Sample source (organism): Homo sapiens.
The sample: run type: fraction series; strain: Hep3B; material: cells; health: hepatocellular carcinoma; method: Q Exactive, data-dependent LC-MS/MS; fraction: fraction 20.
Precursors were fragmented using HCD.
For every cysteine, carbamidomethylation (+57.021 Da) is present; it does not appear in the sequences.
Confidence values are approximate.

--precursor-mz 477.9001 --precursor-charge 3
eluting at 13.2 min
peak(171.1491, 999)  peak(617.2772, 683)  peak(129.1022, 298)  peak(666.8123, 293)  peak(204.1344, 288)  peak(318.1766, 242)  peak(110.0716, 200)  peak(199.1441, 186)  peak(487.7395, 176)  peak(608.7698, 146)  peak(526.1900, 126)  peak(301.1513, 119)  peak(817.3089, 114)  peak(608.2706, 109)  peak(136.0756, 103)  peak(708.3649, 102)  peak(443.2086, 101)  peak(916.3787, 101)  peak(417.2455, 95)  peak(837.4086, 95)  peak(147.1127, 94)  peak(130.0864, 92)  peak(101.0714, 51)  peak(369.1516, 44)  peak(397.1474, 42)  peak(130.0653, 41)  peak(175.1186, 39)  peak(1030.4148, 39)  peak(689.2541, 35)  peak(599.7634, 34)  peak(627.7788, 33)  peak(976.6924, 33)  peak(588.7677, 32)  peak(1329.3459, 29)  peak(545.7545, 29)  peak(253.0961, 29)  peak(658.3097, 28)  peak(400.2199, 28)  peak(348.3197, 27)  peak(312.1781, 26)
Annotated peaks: 101.0714 immonium Q, 110.0716 immonium H, 129.1022 y1-H2O, 130.0864 y1-NH3, 136.0756 immonium Y, 147.1127 y1, 171.1491 a2, 199.1441 b2, 204.1344 y2, 301.1513 y3-NH3, 318.1766 y3, 397.1474 int GSDH, 400.2199 y4-NH3, 417.2455 y4, 487.7395 y8 2+, 588.7677 y10 2+, 608.2706 y11-H2O 2+, 608.7698 y11-NH3 2+, 617.2772 y11 2+, 666.8123 y12 2+, 708.3649 y6, 837.4086 y7
Leading candidate: VVGSDHEYQVNGK (firm)
Molecular formula: C61H94N18O22; Mass error: -0.4 ppm; Backbone bonds with an ion: 10 of 12; Source protein: Septin-9 (SEPTIN9, Q9UHD8); Location: 499-511; Residues whose order the peaks leave open: S4-D5, Y8-Q9